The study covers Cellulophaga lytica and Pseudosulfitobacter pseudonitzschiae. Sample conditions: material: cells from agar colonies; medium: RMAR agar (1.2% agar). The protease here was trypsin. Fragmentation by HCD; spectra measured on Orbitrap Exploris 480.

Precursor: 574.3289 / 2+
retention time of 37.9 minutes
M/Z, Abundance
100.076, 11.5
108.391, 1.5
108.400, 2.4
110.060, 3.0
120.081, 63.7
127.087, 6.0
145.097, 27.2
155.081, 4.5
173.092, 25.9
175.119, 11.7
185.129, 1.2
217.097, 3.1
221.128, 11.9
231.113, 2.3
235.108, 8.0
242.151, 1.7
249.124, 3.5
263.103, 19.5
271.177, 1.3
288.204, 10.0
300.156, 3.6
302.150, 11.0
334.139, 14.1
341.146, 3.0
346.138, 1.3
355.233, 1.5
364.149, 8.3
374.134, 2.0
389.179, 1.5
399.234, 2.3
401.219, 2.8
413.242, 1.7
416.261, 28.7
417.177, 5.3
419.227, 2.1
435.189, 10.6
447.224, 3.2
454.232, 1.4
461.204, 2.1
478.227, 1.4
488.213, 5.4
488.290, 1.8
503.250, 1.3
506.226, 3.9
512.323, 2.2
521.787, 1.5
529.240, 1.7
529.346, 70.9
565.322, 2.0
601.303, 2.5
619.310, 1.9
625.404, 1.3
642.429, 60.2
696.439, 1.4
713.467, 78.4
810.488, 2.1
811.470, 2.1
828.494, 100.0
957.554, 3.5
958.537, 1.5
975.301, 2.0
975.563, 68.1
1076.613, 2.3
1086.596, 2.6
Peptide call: ATFDALLQIR [secure, 99%]
Molecular formula: C52H86N14O15
Calculated mass: 1146.6397 Da
Bonds covered: 9 of 9
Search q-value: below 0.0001
Organism: Cellulophaga lytica
Measured neutral mass: 1146.643 Da
Residues whose order the peaks leave open: none
Ion assignments: 175.119 [y1+], 288.204 [y2+], 416.261 [y3+], 529.346 [y4+], 642.429 [y5+], 713.467 [y6+], 828.494 [y7+], 975.563 [y8+], 488.290 [y8++], 1076.613 [y9+], 173.092 [b2+], 435.189 [b4+], 506.226 [b5+], 619.310 [b6+], 271.177 [y2-NH3+], 399.234 [y3-NH3+], 512.323 [y4-NH3+], 625.404 [y5-NH3+], 696.439 [y6-NH3+], 810.488 [y7-H2O+], 811.470 [y7-NH3+], 957.554 [y8-H2O+], 958.537 [y8-NH3+], 155.081 [b2-H2O+], 302.150 [b3-H2O+], 417.177 [b4-H2O+], 488.213 [b5-H2O+], 601.303 [b6-H2O+], 145.097 [a2+], 478.227 [a5+], 565.322 [precursor-H2O++], 185.129 [internal AL], 221.128 [internal TF-CO], 231.113 [internal TF-H2O], 235.108 [internal FD-CO], 242.151 [internal LQ], 249.124 [internal TF], 263.103 [internal FD], 300.156 [internal DAL], 334.139 [internal FDA], 346.138 [internal TFD-H2O], 355.233 [internal LLQ], 364.149 [internal TFD], 413.242 [internal DALL], 447.224 [internal FDAL], 120.081 [immonium F]